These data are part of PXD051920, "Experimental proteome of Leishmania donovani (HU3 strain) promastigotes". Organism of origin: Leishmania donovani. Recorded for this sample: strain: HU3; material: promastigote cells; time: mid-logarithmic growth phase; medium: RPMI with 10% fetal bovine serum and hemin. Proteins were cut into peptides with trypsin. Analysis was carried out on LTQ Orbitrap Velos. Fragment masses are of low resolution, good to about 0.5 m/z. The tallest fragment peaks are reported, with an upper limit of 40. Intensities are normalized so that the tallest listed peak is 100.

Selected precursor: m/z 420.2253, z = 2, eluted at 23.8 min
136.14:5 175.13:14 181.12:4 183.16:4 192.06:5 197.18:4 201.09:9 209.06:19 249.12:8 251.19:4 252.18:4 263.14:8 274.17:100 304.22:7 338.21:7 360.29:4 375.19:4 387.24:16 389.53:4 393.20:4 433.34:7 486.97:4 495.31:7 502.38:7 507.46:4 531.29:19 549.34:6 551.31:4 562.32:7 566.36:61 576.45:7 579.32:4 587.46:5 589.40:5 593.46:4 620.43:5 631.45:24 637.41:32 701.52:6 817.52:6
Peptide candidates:
1. AHELDVR (95%)
Molecular formula: C35H58N12O12
Calculated monoisotopic mass: 838.4297 Da
Precursor mass error: +7.5 ppm
Share of listed intensity explained: 60%
Source protein: 60S ribosomal protein L32 (CGC20_0025, A0A3S7X954)
Position in protein: 113-119
Order taken from the database: A1-H2, L4-D5
Identified fragments:
m/z 274.17: y2
m/z 566.36: b5
m/z 637.41: a6
m/z 631.45: y5
m/z 209.06: b2
m/z 175.13: y1
m/z 338.21: b3
m/z 502.38: y4
m/z 433.34: b4-H2O
m/z 181.12: a2